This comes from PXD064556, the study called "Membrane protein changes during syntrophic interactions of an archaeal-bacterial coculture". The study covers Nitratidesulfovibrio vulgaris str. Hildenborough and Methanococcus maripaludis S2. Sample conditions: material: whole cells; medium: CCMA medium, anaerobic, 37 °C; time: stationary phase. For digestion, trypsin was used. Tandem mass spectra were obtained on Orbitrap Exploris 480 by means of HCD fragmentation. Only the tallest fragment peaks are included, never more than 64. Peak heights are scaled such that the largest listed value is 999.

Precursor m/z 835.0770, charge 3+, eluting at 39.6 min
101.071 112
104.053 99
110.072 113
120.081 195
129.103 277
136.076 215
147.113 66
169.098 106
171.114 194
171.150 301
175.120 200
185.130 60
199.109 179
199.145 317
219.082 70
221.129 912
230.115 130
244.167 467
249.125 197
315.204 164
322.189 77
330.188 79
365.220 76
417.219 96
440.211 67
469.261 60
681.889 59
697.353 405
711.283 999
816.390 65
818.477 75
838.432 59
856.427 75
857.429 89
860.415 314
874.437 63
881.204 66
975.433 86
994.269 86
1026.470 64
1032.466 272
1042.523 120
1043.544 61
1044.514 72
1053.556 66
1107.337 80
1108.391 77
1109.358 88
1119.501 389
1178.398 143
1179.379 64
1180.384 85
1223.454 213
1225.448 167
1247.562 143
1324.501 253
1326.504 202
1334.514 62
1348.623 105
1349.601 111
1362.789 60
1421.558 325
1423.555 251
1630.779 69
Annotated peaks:
- 175.120: y1 +R
- 322.189: y2 +F
- 469.261: y3 +F
- 697.353: y5 +PM
- 860.415: y6 +Y
- 975.433: y7 +D
- 1032.466: y8 +G
- 1119.501: y9 +S
- 1247.562: y10 +Q
- 199.145: b2 +VV
- 330.188: b3 +M
- 417.219: b4 +S
- 874.437: b9
- 1042.523: b11 +PA
- 856.427: b9-H2O
- 171.150: a2
- 101.071: imm(Q)
- 104.053: imm(M)
- 120.081: imm(F)
- 136.076: imm(Y)
Possible identities:
1. VVMSPSATTPALTQSGDYPMFFR: 99%
PTMs: none
Monoisotopic mass: 2502.1923 Da
Share of listed intensity explained: 33%
Protein match: High-affinity branched chain amino acid ABC transporter, periplasmic branched chain amino acid-binding protein (DVU_0547, Q72EN0)
Protein positions: 120-142
Precursor neutral mass: 2502.209 Da